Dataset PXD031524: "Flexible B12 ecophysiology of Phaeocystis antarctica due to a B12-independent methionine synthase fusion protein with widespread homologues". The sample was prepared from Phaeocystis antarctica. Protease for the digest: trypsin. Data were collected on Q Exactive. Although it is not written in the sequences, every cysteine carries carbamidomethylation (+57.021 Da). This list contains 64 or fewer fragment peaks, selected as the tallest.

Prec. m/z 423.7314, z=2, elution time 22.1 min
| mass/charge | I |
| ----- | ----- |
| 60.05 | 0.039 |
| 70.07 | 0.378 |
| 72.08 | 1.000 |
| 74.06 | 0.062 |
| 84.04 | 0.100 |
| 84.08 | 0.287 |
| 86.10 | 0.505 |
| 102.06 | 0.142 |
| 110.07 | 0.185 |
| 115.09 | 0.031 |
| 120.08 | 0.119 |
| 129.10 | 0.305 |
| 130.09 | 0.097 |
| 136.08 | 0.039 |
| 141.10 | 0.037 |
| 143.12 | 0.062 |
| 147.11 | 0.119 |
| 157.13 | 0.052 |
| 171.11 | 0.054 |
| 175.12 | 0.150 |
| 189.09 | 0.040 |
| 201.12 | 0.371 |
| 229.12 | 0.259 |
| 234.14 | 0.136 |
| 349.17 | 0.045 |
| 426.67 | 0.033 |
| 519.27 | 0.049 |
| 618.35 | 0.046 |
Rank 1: VEVAVDSK, secure, 99%
PTMs: none; Mass error: -1.4 ppm; Share of listed intensity explained: 66%; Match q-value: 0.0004; Protein match: Small ribosomal subunit protein eS1 (PANT1444_LOCUS15629, A0A7S0HQA3); Stretches of unproven order: V1-E2, A4-V5
Assigned peaks: Imm-S (60.05), Imm-V (72.08), Imm-E-H2O (84.04), Imm-K-NH3 (84.08), Imm-E (102.06), y1-H2O (129.10), y1-NH3 (130.09), internal VA-CO (143.12), y1 (147.11), internal VA (171.11), a2 (201.12), b2 (229.12), y2 (234.14), y3 (349.17), y5 (519.27), y6 (618.35)